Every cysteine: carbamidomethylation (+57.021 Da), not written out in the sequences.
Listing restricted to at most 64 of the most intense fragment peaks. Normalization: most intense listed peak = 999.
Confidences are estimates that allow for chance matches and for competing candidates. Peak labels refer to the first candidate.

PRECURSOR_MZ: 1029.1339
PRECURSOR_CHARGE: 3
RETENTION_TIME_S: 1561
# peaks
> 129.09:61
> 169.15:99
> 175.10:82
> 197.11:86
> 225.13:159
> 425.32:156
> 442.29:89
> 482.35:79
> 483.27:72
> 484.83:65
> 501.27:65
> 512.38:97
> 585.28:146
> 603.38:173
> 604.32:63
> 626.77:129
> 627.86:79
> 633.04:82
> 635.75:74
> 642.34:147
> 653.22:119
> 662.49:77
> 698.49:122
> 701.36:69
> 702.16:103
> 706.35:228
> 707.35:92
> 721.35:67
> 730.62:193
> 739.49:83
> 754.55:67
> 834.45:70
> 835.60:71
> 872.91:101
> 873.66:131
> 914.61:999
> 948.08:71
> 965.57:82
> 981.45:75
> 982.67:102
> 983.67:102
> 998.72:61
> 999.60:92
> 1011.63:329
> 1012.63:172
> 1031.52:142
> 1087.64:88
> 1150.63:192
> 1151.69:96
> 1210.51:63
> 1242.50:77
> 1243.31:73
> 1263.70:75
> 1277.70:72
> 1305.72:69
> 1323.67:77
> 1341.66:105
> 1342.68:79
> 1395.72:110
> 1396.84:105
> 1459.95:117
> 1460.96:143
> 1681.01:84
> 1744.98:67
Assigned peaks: 129.09 (y1-H2O); 197.11 (a2); 225.13 (b2); 484.83 (b11++); 585.28 (b6-H2O or b13++); 603.38 (b6); 604.32 (b6 isotope); 635.75 (b14++); 706.35 (y6); 707.35 (y6 isotope); 730.62 (y14++); 754.55 (b17-H2O++); 834.45 (y7); 872.91 (y17++); 1150.63 (y11); 1151.69 (y11 isotope); 1263.70 (y12); 1323.67 (b15-H2O); 1341.66 (b15); 1342.68 (b15 isotope); 1459.95 (y14); 1744.98 (y17)
Proposed sequence: SHM[+15.9949]SGSPGPGGSNTAPSTPVIGGSDKPGM[+15.9949]EEK 90%
Modified residues: oxidation on M3 and oxidation on M29; Error: +1.1 ppm; Backbone bonds with an ion: 10 of 31

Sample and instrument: Proteins were proteolysed with trypsin. Instrument of acquisition: Orbitrap Eclipse. Low-resolution MS/MS; allow 0.5 m/z on fragment masses.